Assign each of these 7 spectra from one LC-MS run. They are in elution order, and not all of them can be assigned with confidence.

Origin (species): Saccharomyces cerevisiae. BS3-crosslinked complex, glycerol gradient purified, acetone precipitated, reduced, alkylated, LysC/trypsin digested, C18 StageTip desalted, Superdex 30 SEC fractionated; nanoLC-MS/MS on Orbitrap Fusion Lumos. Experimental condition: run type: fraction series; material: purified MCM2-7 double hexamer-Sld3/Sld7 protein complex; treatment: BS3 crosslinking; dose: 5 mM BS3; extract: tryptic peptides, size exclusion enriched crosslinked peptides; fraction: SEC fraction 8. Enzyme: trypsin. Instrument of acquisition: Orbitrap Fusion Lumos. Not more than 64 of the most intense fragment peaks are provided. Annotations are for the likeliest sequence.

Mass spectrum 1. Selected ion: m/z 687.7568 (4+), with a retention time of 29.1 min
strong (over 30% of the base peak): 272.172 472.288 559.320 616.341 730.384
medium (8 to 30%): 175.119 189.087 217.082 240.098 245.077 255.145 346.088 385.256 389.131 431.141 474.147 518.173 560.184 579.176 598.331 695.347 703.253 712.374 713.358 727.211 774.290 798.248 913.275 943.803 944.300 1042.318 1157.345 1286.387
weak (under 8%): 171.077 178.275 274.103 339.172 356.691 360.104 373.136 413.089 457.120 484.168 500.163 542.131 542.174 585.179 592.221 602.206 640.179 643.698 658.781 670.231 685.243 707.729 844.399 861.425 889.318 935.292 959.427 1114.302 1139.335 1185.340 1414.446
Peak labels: 175.119: y1 | 189.087: a2 | 217.082: b2 | 245.077: internal DE | 255.145: y2-NH3 | 272.172: y2 | 274.103: b3 | 346.088: internal DDD | 356.691: y7-H2O++ | 360.104: internal DED | 373.136: internal DEQ | 385.256: y3 | 389.131: b4 | 431.141: internal ADED | 472.288: y4 | 474.147: internal QDDD | 542.131: b5 | 559.320: y5 | 598.331: y6-H2O | 616.341: y6 | 658.781: y12-H2O++ | 712.374: y7-H2O | 713.358: y7-NH3 | 727.211: b7 | 730.384: y7 | 798.248: b8 | 844.399: y8-NH3 | 861.425: y8 | 913.275: b9 | 959.427: y9-NH3 | 1042.318: b10 | 1139.335: b11-H2O | 1157.345: b11 | 1286.387: b12 | 1414.446: b13
Proposed peptides:
1. SEGDEGQADEDEQQDDDMNGSSLPR with an aluminium ion in place of three protons (+23.958 Da); the site is not settled (prob. 90%)
Precursor neutral mass: 2746.998 Da

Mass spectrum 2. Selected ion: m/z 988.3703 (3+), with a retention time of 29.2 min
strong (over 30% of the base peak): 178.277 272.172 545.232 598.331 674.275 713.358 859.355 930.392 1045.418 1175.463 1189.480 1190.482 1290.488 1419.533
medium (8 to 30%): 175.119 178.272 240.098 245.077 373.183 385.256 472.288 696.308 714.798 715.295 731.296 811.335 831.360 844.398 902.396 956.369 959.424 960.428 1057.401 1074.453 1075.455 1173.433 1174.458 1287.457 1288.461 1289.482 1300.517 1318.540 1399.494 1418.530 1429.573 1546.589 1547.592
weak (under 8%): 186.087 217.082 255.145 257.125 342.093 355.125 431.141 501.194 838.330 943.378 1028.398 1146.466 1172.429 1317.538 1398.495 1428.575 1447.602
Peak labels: 175.119: y1 | 186.087: internal GQ | 217.082: internal SE | 245.077: internal DE | 255.145: y2-NH3 | 257.125: internal QQ | 272.172: y2 | 373.183: b3 | 385.256: y3 | 431.141: internal EGDE | 472.288: y4 | 501.194: internal DEQQ | 545.232: b5 | 598.331: y6-H3PO4 | 674.275: b6 | 696.308: y6 | 713.358: y7-H3PO4 | 731.296: b7 | 811.335: y7 | 831.360: a8 | 859.355: b8 | 902.396: a9 | 930.392: b9 | 1028.398: b10-NH3 | 1045.418: b10
Proposed peptides:
1. RSEGDEGQADDDEQQDDDM(ox)N(deam)GS(ph)SLPR (prob. 80%)
2. RSEGDEGQADDDEQQDDDM(ox)NGS(ph)SLPR with an M+1 precursor (prob. 10%)
Deamidation and a 13C precursor both add about 1 Da.
Precursor neutral mass: 2962.089 Da

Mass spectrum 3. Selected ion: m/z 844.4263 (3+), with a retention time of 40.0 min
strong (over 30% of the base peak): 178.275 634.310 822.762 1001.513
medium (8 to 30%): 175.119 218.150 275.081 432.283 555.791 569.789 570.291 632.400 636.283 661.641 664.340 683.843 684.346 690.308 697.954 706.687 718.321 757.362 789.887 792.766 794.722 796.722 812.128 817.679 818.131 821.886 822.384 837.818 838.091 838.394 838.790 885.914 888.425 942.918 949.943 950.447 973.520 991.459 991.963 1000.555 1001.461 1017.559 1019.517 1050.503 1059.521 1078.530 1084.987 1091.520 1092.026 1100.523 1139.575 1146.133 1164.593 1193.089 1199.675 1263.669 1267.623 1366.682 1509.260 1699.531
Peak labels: 218.150: y2 | 432.283: y4 | 569.789: b10++ | 570.291: b10++ isotope | 632.400: y6 | 634.310: b11++ | 683.843: b12++ | 684.346: b12++ isotope | 718.321: b6 | 757.362: b13++ | 821.886: b14++ | 822.384: b14++ isotope | 822.762: prec-CH4SO+++ | 838.091: prec-H2O+++ | 885.914: b15++ | 888.425: b8 | 949.943: b16++ | 950.447: b16++ isotope | 973.520: a9 | 991.459: b17-H2O++ | 991.963: b17-NH3++ | 1001.513: b9 | 1017.559: y9 | 1091.520: b19-H2O++ | 1092.026: b19-H2O++ isotope | 1100.523: b19++ | 1164.593: y10 | 1263.669: y11 | 1267.623: b11 | 1366.682: b12
Proposed peptides:
1. MTDVDRVAIHEVM(ox)EQQTVTIAK with an M+1 precursor (prob. 99%)
Precursor neutral mass: 2530.257 Da (M+1 peak) | Residues the ladder does not order: M1-R6, V7-A8, T17-V18, A21-K22

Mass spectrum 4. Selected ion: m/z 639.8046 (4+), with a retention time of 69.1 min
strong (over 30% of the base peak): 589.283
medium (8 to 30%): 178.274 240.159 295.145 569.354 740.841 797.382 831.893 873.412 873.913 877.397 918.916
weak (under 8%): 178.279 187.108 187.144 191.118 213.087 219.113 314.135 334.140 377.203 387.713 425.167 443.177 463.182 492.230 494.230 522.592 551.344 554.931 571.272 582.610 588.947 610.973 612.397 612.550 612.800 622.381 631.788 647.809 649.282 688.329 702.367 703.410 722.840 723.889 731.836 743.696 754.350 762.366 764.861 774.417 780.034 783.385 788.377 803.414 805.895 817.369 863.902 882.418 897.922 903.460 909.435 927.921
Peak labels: 191.118: a2 | 213.087: internal PD | 219.113: b2 | 295.145: y5++ | 314.135: internal PDT | 334.140: b3 | 377.203: y3 | 443.177: internal PDTE | 463.182: b4 | 492.230: y4 | 494.230: b12+++ | 571.272: y5-H2O | 589.283: y5 | 647.809: b10++ | 649.282: b5 | 702.367: y6 | 731.836: b12-H2O++ | 740.841: b12++ | 762.366: b6 | 764.861: y13-H2O++ | 780.034: y19+++ | 788.377: b13-H2O++ | 797.382: b13++ | 803.414: y7 | 877.397: b14++ | 897.922: y15++ | 909.435: b7 | 918.916: b15-H2O++ | 927.921: b15++
Proposed peptides:
1. AFDEK(cm)LFTFHADIC(cam)TLPDTEK (prob. 75%)
2. other (prob. 25%)
Precursor neutral mass: 2555.189 Da

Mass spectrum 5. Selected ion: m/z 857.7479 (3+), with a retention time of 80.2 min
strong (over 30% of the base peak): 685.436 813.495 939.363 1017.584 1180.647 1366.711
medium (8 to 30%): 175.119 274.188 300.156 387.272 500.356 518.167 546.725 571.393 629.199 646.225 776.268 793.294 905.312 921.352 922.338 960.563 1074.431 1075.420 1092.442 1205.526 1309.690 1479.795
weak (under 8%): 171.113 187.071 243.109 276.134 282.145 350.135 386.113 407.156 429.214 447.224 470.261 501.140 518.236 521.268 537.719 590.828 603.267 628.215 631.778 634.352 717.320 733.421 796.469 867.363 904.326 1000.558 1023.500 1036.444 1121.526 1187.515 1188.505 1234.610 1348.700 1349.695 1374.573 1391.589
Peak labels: 171.113: internal LG | 175.119: y1 | 187.071: internal GE | 243.109: b2 | 274.188: y2 | 276.134: internal QF | 282.145: internal EK(ac)-H2O | 300.156: internal EK(ac) | 350.135: internal GEY | 386.113: b3-NH3 | 387.272: y3 | 407.156: internal GEYG | 429.214: internal FEK(ac)-H2O | 447.224: internal FEK(ac) | 470.261: internal EK(ac)LG | 500.356: y4 | 501.140: b4-NH3 | 518.167: b4 | 537.719: b8-H2O++ | 546.725: b8++ | 571.393: y5 | 590.828: y10++ | 603.267: b9++ | 628.215: b5-H2O | 629.199: b5-NH3 | 631.778: b10++ | 646.225: b5 | 685.436: y6 | 776.268: b6-NH3 | 793.294: b6 | 796.469: y7-NH3 | 813.495: y7 | 904.326: b7-H2O | 905.312: b7-NH3 | 922.338: b7 | 960.563: y8 | 1000.558: y9-NH3 | 1017.584: y9 | 1036.444: b17++ | 1074.431: b8-H2O | 1075.420: b8-NH3 | 1092.442: b8 | 1180.647: y10 | 1187.515: b9-H2O | 1188.505: b9-NH3 | 1205.526: b9 | 1309.690: y11 | 1348.700: y12-H2O | 1349.695: y12-NH3 | 1366.711: y12 | 1374.573: b11-NH3 | 1391.589: b11 | 1479.795: y13
Proposed peptides:
1. QNC(cam)DQFEK(ac)LGEYGFQNALIVR (prob. 90%)
Precursor error: -0.2 ppm | Precursor neutral mass: 2570.222 Da | Residues the ladder does not order: Q1-N2, C3-D4

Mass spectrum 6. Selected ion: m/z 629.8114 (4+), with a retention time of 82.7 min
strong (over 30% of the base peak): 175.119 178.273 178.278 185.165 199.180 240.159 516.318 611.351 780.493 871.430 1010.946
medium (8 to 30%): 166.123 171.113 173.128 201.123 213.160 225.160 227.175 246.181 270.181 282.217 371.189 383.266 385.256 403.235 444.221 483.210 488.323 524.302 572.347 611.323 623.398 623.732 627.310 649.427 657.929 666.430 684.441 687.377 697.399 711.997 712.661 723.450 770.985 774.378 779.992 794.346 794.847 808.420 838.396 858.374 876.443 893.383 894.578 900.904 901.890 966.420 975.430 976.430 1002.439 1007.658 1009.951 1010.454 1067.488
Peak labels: none made
Proposed peptides: no peptide assigned
Precursor neutral mass: 2515.216 Da

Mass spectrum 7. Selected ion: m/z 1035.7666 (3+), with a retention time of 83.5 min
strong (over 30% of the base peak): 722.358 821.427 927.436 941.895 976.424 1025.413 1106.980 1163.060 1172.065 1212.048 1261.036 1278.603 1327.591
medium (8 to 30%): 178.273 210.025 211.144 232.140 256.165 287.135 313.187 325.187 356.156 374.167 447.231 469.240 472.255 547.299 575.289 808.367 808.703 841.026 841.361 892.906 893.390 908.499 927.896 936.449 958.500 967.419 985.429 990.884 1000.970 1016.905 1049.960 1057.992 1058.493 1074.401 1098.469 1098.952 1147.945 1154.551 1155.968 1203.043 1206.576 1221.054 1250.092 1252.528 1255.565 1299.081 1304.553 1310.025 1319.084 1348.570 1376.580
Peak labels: 232.140: y2 | 256.165: b3 | 313.187: b4 | 325.187: internal PLN | 447.231: y4 | 469.240: b6-H2O | 472.255: internal PLNF | 575.289: y5 | 722.358: y6 | 821.427: y7 | 893.390: y15-H3PO4++ | 936.449: y8 | 958.500: b10 | 1025.413: y17-H3PO4++ | 1074.401: y17++ | 1098.952: y18-H3PO4++ | 1147.945: y18++ | 1155.968: y19-H3PO4++ | 1261.036: y21-H3PO4++ | 1304.553: y22-H3PO4++ | 1310.025: y21++ | 1376.580: y24-H3PO4++
Proposed peptides:
1. AAIGSSPLNFPS(ph)S(ph)SQRQNS(ph)DVFQSQGR (prob. 35%)
2. AAIGSSPLNFPS(ph)SS(ph)QRQNS(ph)DVFQSQGR (prob. 35%)
3. AAIGSSPLNFPS(ph)S(ph)S(ph)QRQNSDVFQSQGR (prob. 25%)
4. AAIGSSPLNFPSS(ph)S(ph)QRQNS(ph)DVFQSQGR (prob. 5%)
Localization is not certain.
Precursor neutral mass: 3104.278 Da